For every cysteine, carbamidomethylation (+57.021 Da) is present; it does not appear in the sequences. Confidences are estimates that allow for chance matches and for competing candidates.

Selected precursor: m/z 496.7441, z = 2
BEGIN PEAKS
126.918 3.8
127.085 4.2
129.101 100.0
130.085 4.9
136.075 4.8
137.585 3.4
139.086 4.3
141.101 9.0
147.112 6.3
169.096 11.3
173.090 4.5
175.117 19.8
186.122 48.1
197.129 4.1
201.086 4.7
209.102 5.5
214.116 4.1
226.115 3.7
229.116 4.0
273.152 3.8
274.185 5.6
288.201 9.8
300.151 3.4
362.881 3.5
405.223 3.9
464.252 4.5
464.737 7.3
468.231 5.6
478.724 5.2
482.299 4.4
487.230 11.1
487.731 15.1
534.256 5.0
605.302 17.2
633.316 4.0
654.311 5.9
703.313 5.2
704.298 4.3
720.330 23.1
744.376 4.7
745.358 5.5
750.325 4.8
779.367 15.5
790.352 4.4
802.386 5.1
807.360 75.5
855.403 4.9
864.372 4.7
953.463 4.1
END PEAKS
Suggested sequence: GKSDAEVMR - 0.99
PTMs: none; Precursor mass error: -2.0 ppm; Intensity explained: 45%; Neutral mass: 991.474 Da
Ions assigned: [(169.096, "b2-17"), (173.090, "internal-AE-28"), (175.117, "y1"), (186.122, "b2"), (201.086, "internal-AE"), (229.116, "internal-EV"), (273.152, "b3"), (300.151, "internal-AEV"), (405.223, "y3"), (468.231, "y8(2+)"), (487.731, "prec-18(2+)"), (605.302, "y5"), (720.330, "y6"), (807.360, "y7")]

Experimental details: The digesting enzyme was trypsin. Acquired on Orbitrap Exploris 480 with HCD.